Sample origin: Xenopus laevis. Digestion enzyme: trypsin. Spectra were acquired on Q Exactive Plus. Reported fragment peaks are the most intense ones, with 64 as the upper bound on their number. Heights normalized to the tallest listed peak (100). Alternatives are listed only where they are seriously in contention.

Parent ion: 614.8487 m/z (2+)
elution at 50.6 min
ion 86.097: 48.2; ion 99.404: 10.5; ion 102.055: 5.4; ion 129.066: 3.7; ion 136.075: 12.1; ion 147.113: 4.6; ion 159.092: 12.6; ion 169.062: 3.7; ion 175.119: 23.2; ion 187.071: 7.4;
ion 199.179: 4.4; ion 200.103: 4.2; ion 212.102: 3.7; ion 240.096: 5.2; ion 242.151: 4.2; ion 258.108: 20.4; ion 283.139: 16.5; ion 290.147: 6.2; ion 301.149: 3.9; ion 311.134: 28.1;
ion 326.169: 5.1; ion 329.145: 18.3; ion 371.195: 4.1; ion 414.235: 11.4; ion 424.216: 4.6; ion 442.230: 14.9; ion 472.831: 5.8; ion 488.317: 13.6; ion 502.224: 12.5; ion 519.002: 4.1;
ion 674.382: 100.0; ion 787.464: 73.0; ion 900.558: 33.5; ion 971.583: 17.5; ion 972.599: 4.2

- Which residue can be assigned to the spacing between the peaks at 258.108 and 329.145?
  That is a gap of 71.037, so it matches alanine (A) (residue mass 71.037).

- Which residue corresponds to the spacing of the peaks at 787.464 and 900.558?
  A difference of 113.094 is observed; it matches leucine or isoleucine (L/I), residue mass 113.084.

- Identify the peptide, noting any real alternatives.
  EGAALIGESLLR
P(correct): 99%

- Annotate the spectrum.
  86.097 Imm-L/I, 102.055 a1, 129.066 internal GA, 169.062 b2-H2O, 175.119 y1, 187.071 b2, 200.103 internal GAA, 240.096 b3-H2O, 258.108 b3, 301.149 a4, 311.134 b4-H2O, 329.145 b4, 414.235 a5, 424.216 b5-H2O, 442.230 b5, 488.317 y4, 674.382 y6, 787.464 y7, 900.558 y8, 971.583 y9